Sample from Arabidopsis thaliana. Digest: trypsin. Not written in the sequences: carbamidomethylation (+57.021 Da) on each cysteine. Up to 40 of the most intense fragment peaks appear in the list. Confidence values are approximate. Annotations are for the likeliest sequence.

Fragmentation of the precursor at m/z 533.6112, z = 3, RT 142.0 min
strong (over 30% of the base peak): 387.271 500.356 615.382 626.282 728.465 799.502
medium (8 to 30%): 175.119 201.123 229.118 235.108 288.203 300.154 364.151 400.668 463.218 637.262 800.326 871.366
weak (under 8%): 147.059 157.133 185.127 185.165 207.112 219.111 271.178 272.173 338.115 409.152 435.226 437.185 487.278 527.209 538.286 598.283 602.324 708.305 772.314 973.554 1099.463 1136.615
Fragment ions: none
Sequences that fit: no reliable match
Measured neutral mass: 1597.812 Da